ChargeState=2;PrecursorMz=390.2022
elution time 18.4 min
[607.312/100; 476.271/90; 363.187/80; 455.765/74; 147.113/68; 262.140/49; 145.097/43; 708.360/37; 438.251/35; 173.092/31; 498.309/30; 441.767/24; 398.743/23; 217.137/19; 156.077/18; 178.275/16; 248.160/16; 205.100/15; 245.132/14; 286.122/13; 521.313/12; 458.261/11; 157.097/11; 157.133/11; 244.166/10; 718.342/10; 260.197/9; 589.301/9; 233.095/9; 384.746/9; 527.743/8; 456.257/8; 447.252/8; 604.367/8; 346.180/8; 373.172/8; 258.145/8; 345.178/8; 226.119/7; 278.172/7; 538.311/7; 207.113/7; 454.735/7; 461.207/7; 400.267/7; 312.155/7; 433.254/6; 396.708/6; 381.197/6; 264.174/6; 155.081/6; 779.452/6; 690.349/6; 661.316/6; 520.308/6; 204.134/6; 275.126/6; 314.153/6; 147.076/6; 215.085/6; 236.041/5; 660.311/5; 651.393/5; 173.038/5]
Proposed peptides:
  ATMLTDK [0.99]
Mods: none | Formula: C32H58N8O12S | Theoretical neutral mass: 778.3895 Da | Precursor error: +0.5 ppm | Intensity explained: 57% | Bonds covered: 6 of 6 | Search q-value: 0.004
Annotation: 147.113 [y1], 262.140 [y2], 363.187 [y3], 476.271 [y4], 607.312 [y5], 708.360 [y6], 173.092 [b2], 345.178 [y3-H2O], 458.261 [y4-H2O], 589.301 [y5-H2O], 690.349 [y6-H2O], 155.081 [b2-H2O], 286.122 [b3-H2O], 145.097 [a2], 381.197 [precursor-H2O++], 205.100 [int(TM-CO)], 215.085 [int(TM-H2O)], 217.137 [int(ML-CO)], 233.095 [int(TM)], 245.132 [int(ML)], 346.180 [int(TML)], 461.207 [int(MLTD)]

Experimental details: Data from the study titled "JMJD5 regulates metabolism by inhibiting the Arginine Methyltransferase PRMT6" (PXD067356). Species listed for the study: Homo sapiens and Mus musculus. Sample conditions: genotype: JMJD5 catalytically dead mutant. Enzymatic digestion was performed using trypsin. Instrument and fragmentation method: Orbitrap Fusion Lumos, HCD.